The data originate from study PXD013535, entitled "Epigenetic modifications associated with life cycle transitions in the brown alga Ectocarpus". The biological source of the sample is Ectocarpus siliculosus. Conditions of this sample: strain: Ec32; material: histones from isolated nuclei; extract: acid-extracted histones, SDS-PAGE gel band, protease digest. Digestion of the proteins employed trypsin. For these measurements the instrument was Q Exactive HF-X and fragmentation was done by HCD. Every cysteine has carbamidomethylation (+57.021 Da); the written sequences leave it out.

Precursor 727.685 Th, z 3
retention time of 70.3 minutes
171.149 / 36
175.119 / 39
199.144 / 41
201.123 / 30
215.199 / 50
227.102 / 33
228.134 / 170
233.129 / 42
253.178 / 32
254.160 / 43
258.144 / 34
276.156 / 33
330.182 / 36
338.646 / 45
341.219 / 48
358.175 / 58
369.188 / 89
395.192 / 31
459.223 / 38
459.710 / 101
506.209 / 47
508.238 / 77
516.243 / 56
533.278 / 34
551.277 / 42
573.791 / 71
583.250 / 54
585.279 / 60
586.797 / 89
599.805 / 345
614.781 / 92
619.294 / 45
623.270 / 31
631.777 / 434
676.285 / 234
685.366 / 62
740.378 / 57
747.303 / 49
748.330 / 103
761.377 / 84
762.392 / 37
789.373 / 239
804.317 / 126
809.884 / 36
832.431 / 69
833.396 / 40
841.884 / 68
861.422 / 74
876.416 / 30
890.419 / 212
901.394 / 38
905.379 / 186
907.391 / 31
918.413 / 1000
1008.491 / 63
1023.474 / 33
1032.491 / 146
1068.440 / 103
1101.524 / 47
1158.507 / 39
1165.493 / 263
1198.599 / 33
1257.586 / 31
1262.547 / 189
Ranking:
1) LNIASPGTGSQM[Oxidation]FIEIDDEK | 90%
Modified residues: oxidation on M12 | Molecular formula: C93H149N23O35S | Calculated mass: 2180.0307 Da | Explained intensity: 12% | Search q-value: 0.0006 | Taxon: Ectocarpus siliculosus | Measured neutral mass: 2180.033 Da
Annotated peaks: [(228.134, "b2"), (258.144, "y2-H2O"), (276.156, "y2"), (341.219, "b3"), (506.209, "y4"), (619.294, "y5"), (748.330, "y6"), (809.884, "y15-CH4SO++"), (841.884, "y15++"), (861.422, "y7"), (1008.491, "y8")]